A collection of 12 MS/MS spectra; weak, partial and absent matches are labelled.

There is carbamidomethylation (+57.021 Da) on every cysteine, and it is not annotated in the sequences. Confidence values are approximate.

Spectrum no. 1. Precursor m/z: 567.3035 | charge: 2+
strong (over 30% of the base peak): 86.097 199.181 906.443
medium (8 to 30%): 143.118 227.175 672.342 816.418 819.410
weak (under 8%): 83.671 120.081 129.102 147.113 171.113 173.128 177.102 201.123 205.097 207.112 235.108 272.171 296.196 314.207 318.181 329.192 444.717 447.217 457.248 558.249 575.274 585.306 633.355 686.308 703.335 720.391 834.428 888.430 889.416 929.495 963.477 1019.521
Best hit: GFILQQGQDK
Certainty: 0.90
Mass error: +4.2 ppm; Peptide ends: one end was not made by the enzyme
Peak assignments: 86.097 is imm(L/I), 816.418 is y7, 318.181 is b3, 177.102 is a2, 120.081 is imm(F), 205.097 is b2, 703.335 is y6, 686.308 is y6-NH3, 575.274 is y5, 558.249 is y5-NH3, 447.217 is y4, 147.113 is y1, 929.495 is y8, 129.102 is y1-H2O

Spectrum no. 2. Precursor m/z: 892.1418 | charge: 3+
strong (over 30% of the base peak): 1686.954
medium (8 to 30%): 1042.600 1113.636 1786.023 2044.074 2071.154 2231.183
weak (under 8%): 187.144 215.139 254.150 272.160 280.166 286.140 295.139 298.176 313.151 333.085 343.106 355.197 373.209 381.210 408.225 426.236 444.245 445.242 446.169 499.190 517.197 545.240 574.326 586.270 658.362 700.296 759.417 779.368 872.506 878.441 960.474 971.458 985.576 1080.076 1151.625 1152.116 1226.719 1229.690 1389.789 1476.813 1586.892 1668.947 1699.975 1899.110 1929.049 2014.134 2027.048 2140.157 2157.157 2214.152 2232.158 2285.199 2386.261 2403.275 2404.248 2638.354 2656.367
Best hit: GTITASGDWVPLSYIAGLLTGRPNSK
Certainty: 0.75
Peak assignments: 1686.954 is y16, 1786.023 is y17, 2231.183 is y21, 1113.636 is y11, 1042.600 is y10, 254.150 is b3-H2O, 2403.275 is y23, 759.417 is y7, 872.506 is y8, 1476.813 is y14, 373.209 is b4, 426.236 is b5-H2O, 1226.719 is y12, 2285.199 is y22-NH3, 215.139 is int TI, 658.362 is y6, 355.197 is b4-H2O, 2386.261 is y23-NH3, 1389.789 is y13, 445.242 is y4, 1151.625 is y22^2, 446.169 is int SGDW, 298.176 is int PLS, 1668.947 is y16-H2O, 280.166 is int PLS-H2O, 444.245 is b5, 187.144 is int TI-CO, 574.326 is int PLSYI, 272.160 is b3, 985.576 is y9, 2214.152 is y21-NH3

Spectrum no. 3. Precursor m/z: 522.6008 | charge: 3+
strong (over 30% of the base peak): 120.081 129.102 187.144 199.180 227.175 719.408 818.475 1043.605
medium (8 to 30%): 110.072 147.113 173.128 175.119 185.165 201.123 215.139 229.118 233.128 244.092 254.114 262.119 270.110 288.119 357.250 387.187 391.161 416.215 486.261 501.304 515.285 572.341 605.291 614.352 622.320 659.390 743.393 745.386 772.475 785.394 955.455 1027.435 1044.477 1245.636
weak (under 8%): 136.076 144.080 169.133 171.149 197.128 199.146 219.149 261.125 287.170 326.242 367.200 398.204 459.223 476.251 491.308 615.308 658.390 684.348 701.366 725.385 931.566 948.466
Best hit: no peptide assigned

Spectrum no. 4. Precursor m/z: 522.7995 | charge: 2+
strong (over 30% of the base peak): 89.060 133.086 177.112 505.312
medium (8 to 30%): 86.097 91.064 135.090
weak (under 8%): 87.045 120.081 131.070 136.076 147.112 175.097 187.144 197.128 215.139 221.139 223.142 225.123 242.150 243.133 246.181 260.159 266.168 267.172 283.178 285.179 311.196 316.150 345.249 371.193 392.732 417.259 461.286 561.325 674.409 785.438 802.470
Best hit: [Formyl]-TLQISEVVK
Certainty: 0.35
Peak assignments: 86.097 is imm(L/I), 674.409 is y6, 561.325 is y5, 243.133 is b2, 215.139 is a2, 147.112 is y1, 802.470 is y7, 785.438 is y7-NH3, 371.193 is b3, 225.123 is b2-H2O, 392.732 is y7-H2O^2, 246.181 is y2, 345.249 is y3

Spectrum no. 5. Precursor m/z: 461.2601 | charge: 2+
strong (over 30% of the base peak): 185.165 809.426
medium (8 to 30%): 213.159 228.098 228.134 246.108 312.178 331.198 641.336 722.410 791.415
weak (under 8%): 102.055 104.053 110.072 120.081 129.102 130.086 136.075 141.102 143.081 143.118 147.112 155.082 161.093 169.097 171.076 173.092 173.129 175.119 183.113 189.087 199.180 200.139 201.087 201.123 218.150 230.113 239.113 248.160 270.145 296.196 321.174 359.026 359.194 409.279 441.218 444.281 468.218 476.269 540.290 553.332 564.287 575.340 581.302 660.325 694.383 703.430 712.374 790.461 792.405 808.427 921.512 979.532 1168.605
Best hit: KDTVEVTK as its M+2 isotope
Certainty: 0.80
Peak assignments: 791.415 is y7, 129.102 is y1-H2O, 147.112 is y1, 102.055 is imm(E), 575.340 is y5, 130.086 is y1-NH3, 476.269 is y4, 248.160 is y2

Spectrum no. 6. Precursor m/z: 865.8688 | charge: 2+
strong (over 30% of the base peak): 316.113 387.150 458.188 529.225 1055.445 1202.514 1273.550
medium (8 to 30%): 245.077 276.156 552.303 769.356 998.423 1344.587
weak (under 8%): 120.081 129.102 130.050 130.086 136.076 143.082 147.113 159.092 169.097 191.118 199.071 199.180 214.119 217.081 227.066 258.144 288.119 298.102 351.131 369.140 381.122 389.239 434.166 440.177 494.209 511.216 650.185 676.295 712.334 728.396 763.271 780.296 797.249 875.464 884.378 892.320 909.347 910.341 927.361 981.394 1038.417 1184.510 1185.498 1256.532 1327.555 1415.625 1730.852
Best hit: [Formyl]-SEAAAAFGNDGCYLEK
Certainty: 0.80
Other possibilities: S[Formyl]EAAAAFGNDGCYLEK 0.10
Peak assignments for the first candidate: 387.150 is b4, 458.188 is b5, 316.113 is b3, 1202.514 is y10, 1055.445 is y9, 1273.550 is y11, 529.225 is b6, 245.077 is b2, 1344.587 is y12, 769.356 is y6, 998.423 is y8, 552.303 is y4, 276.156 is y2, 389.239 is y3, 884.378 is y7, 288.119 is a3, 369.140 is b4-H2O, 1038.417 is y9-NH3, 258.144 is y2-H2O, 147.113 is y1, 1415.625 is y13, 227.066 is b2-H2O, 440.177 is b5-H2O, 298.102 is b3-H2O, 712.334 is y5, 214.119 is int AAA, 120.081 is imm(F), 130.086 is y1-NH3, 676.295 is b7, 143.082 is int AA, 981.394 is y8-NH3, 511.216 is b6-H2O, 129.102 is y1-H2O, 1256.532 is y11-NH3, 381.122 is int GCY, 136.076 is imm(Y), 217.081 is a2, 434.166 is int FGND, 1184.510 is y10-H2O, 1327.555 is y12-NH3, 494.209 is int GCYL

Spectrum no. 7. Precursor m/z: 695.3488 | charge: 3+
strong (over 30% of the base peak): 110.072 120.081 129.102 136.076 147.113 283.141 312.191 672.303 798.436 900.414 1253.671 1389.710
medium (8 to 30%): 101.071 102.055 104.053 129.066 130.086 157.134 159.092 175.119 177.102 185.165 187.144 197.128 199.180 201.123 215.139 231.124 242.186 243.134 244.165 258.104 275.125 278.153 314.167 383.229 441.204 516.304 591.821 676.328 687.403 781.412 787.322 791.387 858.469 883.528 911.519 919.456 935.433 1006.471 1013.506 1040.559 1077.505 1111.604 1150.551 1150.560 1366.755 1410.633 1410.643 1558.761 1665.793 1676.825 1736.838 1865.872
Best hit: QPGLEM[Oxidation]QTVQSELDLSYK as its M+2 isotope
Certainty: 0.20
Other possibilities: TVGEQCIHDDELKDLLAK 0.10
Peak assignments for the first candidate: 136.076 is imm(Y), 129.102 is y1-H2O, 283.141 is b3, 147.113 is y1, 672.303 is b6, 130.086 is y1-NH3, 104.053 is imm(M), 102.055 is imm(E), 101.071 is a1

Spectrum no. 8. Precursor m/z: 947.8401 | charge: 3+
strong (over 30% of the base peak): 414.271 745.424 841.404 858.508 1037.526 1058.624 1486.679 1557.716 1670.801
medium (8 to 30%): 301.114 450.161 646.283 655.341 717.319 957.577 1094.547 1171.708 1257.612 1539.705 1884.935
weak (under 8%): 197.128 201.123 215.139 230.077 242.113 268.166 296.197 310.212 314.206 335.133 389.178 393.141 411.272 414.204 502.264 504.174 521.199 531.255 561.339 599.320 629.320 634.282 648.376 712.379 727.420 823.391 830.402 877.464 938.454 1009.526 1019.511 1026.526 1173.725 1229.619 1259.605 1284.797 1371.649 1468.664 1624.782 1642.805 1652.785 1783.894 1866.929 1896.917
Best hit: [Formyl]-ILREDGEPVGYNDALITVLPSFPGIK
Certainty: 0.75
Peak assignments: 745.424 is y7, 841.404 is b7, 1557.716 is b14, 1058.624 is y10, 1037.526 is b9, 858.508 is y8, 414.271 is y4, 1670.801 is b15, 1486.679 is b13, 1094.547 is b10, 1171.708 is y11, 957.577 is y9, 1257.612 is b11, 646.283 is int PVGYND, 450.161 is int GYND, 1884.935 is b17, 1539.705 is b14-H2O, 301.114 is int NDA, 655.341 is b5, 1284.797 is y12, 561.339 is y5, 1019.511 is b9-H2O, 1468.664 is b13-H2O, 1009.526 is a9, 310.212 is int VLP, 1371.649 is b12, 1866.929 is b17-H2O, 230.077 is int ND, 1783.894 is b16, 296.197 is int ITV-H2O, 1652.785 is b15-H2O, 1229.619 is a11, 648.376 is y6, 599.320 is int PSFPGI, 393.141 is int YND, 197.128 is int PV, 823.391 is b7-H2O, 215.139 is int IT, 938.454 is b8, 531.255 is int PVGYN, 268.166 is int PGI, 1642.805 is a15, 727.420 is y7-H2O, 201.123 is int TV, 314.206 is int ITV, 411.272 is b3, 335.133 is int GYN

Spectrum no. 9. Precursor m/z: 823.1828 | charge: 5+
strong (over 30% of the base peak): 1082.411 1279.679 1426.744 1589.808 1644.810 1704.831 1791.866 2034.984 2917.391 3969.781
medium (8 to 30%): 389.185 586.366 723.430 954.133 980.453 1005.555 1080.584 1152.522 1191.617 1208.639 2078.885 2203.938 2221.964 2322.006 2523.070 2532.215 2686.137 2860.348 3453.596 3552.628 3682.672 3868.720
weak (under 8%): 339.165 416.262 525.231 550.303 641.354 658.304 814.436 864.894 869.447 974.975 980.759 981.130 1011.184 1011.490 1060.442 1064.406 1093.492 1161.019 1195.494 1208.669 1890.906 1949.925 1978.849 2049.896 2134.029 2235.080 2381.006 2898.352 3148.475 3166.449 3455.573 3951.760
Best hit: AATGEEVSAEDLGGATVHCTVSGVSDYFAQDELHGLAIGR with a sodium ion in place of a proton (+21.982 Da); the site is not settled
Certainty: 0.90
Peak assignments: 2917.391 is y28, 1426.744 is y13, 1791.866 is y16, 1279.679 is y12, 3969.781 is y38, 1589.808 is y14, 2034.984 is y19, 1704.831 is y15, 1082.411 is b11, 3868.720 is y37, 2523.070 is b26, 586.366 is y6, 723.430 is y7, 2221.964 is b23, 2203.938 is b23-H2O, 1208.639 is y11, 1080.584 is y10, 2860.348 is y27, 2532.215 is y23, 1191.617 is y11-NH3, 954.133 is y27^3, 3682.672 is y35, 2686.137 is b27, 658.304 is b7, 1195.494 is b12, 3951.760 is y38-H2O, 416.262 is y4, 1890.906 is y17, 2134.029 is y20, 1064.406 is b11-H2O, 1161.019 is b24^2, 1978.849 is b20, 2235.080 is y21

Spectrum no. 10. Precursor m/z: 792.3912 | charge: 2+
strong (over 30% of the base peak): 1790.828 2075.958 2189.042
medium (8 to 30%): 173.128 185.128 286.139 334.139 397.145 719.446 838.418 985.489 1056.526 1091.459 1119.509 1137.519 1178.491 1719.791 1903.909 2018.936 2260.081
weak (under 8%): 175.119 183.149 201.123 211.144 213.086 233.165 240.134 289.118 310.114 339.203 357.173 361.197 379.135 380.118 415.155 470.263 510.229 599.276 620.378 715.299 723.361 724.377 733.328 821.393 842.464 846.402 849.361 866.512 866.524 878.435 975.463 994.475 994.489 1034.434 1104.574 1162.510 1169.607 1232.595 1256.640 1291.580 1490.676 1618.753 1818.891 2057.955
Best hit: [Formyl]-NGQSIAFNSYIWR
Certainty: 0.80
Peak assignments: 1056.526 is y8, 985.489 is y7, 397.145 is b4-H2O, 838.418 is y6, 1256.640 is y10, 510.229 is b5-H2O, 1169.607 is y9, 175.119 is y1, 310.114 is b3-H2O, 415.155 is b4, 724.377 is y5, 599.276 is b6, 361.197 is y2, 821.393 is y6-NH3

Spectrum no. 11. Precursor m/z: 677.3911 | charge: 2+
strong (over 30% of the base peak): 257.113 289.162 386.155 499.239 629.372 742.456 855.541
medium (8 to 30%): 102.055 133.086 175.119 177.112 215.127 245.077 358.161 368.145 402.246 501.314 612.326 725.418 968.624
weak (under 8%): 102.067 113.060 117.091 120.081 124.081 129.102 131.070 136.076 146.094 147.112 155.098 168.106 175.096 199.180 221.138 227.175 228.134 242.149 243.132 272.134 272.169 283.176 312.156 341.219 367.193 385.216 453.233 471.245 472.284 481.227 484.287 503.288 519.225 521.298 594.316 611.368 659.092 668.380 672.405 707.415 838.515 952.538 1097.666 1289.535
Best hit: [Formyl]-IDELILQVLNR
Certainty: 0.90
Mass error: +0.9 ppm
Peak assignments: 386.155 is b3, 742.456 is y6, 499.239 is b4, 855.541 is y7, 629.372 is y5, 257.113 is b2, 289.162 is y2, 612.326 is b5, 245.077 is int DE, 501.314 is y4, 402.246 is y3, 968.624 is y8, 175.119 is y1, 102.055 is imm(E), 368.145 is b3-H2O, 358.161 is a3, 471.245 is a4, 272.134 is y2-NH3, 838.515 is y7-NH3, 481.227 is b4-H2O, 199.180 is int LI-CO, 242.149 is int LQ, 227.175 is int LI, 1097.666 is y9, 341.219 is int LQV, 385.216 is y3-NH3, 594.316 is b5-H2O, 228.134 is int QV, 952.538 is b8, 484.287 is y4-NH3, 668.380 is parent-H2O^2, 243.132 is int EL

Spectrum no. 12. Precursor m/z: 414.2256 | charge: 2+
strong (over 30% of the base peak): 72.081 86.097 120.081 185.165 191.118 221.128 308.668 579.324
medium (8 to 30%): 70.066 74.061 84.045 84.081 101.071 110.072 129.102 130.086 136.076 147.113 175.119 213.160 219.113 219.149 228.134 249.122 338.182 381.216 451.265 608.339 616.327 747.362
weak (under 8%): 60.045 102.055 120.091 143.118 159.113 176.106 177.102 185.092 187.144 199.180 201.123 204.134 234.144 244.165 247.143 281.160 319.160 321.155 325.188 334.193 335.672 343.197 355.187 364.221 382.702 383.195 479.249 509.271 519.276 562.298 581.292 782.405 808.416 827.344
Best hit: AFVQFSK as its M+1 isotope
Certainty: 0.85
Peak assignments: 120.081 is imm(F), 191.118 is a2, 72.081 is imm(V), 101.071 is imm(Q), 129.102 is y1-H2O, 608.339 is y5, 147.113 is y1, 84.081 is imm(K-NH3), 219.113 is b2, 84.045 is imm(Q-NH3), 381.216 is y3, 130.086 is y1-NH3, 234.144 is y2, 60.045 is imm(S), 509.271 is y4

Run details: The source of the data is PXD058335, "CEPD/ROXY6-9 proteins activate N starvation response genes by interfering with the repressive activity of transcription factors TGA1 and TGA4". Sample organism: Arabidopsis thaliana. Protein cleavage by trypsin. Tandem mass spectra were obtained on Q Exactive HF. Fragments with a clear isotope pattern were recalculated as singly charged ions.